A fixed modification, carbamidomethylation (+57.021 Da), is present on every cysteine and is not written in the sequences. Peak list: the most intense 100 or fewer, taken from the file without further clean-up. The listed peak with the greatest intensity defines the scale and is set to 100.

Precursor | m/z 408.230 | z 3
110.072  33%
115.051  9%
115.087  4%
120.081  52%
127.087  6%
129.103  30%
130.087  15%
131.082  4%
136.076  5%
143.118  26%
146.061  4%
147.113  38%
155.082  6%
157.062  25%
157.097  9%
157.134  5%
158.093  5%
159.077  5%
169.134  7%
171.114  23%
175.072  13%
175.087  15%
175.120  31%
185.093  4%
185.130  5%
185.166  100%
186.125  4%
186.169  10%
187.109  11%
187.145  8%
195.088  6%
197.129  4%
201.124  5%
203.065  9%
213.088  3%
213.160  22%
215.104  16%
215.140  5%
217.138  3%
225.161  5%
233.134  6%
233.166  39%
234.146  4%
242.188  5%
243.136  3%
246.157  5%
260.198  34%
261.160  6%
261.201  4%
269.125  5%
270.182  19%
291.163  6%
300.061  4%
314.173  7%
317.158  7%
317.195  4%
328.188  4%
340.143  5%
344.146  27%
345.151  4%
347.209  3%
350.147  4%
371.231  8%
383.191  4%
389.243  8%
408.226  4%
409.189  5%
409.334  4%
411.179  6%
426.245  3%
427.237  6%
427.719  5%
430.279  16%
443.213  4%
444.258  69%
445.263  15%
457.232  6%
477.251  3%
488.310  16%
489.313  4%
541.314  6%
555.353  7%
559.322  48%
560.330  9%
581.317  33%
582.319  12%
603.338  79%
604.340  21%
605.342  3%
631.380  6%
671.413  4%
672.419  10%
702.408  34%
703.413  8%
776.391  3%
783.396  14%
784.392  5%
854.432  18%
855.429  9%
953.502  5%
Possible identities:
1. VGIVAW[Oxidation]HPTAR - 90%
Molecular formula: C56H87N17O14
Explained intensity: 26%
Backbone bonds with an ion: 9 of 10
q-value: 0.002
Protein match: Coronin-1C (CORO1C, Q9ULV4)
Residues: 133-143
Species: Homo sapiens
Measured neutral mass: 1221.668 Da
Order not fixed by the main ion series: V1-G2
Matched peaks:
175.120	y1
246.157	y2
347.209	y3
444.258	y4
581.317	y5
291.163	y5++
783.396	y6
854.432	y7
427.719	y7++
953.502	y8
477.251	y8++
157.097	b2
270.182	b3
158.093	y1-NH3
426.245	y4-H2O
383.191	y6-H2O++
129.103	a2
242.188	a3
411.179	int(AW[Oxidation]H)
110.072	imm. H
445.263	y4 iso1
582.319	y5 iso1
855.429	y7 iso1

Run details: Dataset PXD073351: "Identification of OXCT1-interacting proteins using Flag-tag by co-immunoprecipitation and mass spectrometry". Source species: Homo sapiens. The study asks how the ketone body enzyme OXCT1, which enters the nucleus after glucose deprivation, acts in liver cancer cells and affects immunotherapy response. Flag-tagged OXCT1 or empty vector was expressed in Huh7 cells with or without glucose deprivation, and interacting proteins were identified by Flag immunoprecipitation and mass spectrometry. Sample conditions: strain: Huh7; material: cells; extract: Flag immunoprecipitate, in-gel trypsin digest. The digestion used trypsin. Spectra were recorded on Q Exactive HF-X using HCD fragmentation.